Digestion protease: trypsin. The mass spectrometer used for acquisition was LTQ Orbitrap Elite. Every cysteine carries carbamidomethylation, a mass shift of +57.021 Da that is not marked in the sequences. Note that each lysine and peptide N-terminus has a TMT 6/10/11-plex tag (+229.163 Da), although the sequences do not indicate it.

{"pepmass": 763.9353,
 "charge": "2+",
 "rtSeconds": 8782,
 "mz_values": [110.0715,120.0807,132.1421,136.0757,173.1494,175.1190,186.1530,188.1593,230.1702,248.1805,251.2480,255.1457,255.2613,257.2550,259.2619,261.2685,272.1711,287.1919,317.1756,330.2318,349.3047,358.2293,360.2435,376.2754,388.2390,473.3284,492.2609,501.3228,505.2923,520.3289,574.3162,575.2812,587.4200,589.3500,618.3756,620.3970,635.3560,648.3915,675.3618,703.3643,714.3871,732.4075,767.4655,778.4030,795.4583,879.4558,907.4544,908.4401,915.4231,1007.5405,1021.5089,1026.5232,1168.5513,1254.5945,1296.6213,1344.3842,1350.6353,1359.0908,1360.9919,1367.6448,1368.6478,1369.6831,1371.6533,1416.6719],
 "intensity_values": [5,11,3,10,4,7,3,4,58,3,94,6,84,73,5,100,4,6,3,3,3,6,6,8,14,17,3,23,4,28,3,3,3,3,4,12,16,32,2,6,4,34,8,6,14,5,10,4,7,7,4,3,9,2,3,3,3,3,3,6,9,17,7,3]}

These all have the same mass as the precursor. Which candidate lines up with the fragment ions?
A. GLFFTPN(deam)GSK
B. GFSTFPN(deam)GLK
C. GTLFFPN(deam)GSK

Option C: GTLFFPN(deam)GSK.

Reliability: 0.99
Matched peaks:
y(1) +K	376.2754
y(3) +GS	520.3289
y(4) +N(deam)	635.3560
y(5) +P	732.4075
b(1) +G	287.1919
b(2) +T	388.2390
b(3) +L	501.3228
b(4) +F	648.3915
b(5) +F	795.4583
b(7) +PN(deam)	1007.5405
a(2)	360.2435
a(3)	473.3284
a(4)	620.3970
a(5)	767.4655
imm F	120.0807
cleaved tag	230.1702